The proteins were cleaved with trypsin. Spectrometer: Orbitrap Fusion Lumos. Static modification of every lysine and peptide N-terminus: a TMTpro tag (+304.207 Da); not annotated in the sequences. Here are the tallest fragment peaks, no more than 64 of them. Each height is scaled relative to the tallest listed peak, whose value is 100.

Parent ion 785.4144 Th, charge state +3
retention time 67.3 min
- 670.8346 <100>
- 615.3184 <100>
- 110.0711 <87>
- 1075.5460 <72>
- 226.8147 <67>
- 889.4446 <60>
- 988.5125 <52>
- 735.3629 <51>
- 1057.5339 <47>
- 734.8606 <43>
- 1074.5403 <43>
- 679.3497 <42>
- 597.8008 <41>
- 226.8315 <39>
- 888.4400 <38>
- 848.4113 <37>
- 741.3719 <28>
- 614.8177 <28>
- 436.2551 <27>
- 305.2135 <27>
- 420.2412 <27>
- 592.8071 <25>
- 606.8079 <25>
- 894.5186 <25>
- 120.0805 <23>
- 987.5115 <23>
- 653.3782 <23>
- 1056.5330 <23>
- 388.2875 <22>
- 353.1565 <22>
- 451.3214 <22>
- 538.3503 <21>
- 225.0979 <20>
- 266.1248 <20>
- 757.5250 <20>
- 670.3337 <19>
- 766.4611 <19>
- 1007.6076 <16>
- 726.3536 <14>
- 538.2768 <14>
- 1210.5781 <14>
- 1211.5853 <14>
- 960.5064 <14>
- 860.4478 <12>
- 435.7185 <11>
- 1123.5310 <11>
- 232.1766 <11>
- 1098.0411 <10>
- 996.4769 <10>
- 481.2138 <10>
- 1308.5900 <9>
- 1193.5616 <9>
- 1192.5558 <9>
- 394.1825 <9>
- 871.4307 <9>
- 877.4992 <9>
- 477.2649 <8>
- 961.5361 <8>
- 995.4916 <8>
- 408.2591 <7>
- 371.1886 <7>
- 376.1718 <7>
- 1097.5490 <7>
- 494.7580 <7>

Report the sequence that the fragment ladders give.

The precursor sits at m/z 785.4144 with charge 3+, so the neutral mass is 2353.221 Da.

y series, C-terminal end first, starting from the mass of water plus a proton (19.018):
y1 451.3214: +432.3036 = K(+304.21)
y2 538.3503: +87.0289 = S
y3 653.3782: +115.0279 = D
y4 766.4611: +113.0829 = L/I
y5 894.5186: +128.0575 = Q
y6 1007.6076: +113.0890 = L/I
From: last y ion; to: whole peptide (MH+); difference: 1346.62 = a gap that this step does not resolve

The b ladder begins at 1.007 (a proton) and is read from the N-terminus:
b1 436.2551: +435.2478 = M with the terminal +304.21
b ion 848.4113: +412.1562 = a gap that this step does not resolve
b ion 995.4916: +147.0803 = F
b ion 1123.5310: +128.0394 = Q
b ion 1210.5781: +87.0471 = S

The complement of y 1007.6076 lies 137.05 from b 1210.5781: H

What the steps support is M[412.1562 Da]FQSHLQLDSK; they leave the rest open. L is written for L/I.

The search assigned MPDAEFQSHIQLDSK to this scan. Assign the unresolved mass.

412.1562: PDAE, 412.159 by calculation
Whole peptide: calculated 2353.223 Da, measured 2353.221.

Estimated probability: 99%
Labelled peaks: [(110.07, "imm. H"), (120.08, "imm. F"), (305.21, "cleaved tag"), (353.16, "internal-QSH"), (408.26, "a1"), (436.26, "b1"), (451.32, "y1"), (538.35, "y2"), (653.38, "y3"), (766.46, "y4"), (848.41, "b5"), (877.50, "y5-NH3"), (894.52, "y5"), (995.49, "b6"), (1007.61, "y6"), (1123.53, "b7"), (1192.56, "b8-H2O"), (1193.56, "b8-NH3"), (1210.58, "b8"), (1211.59, "b8 M+1")]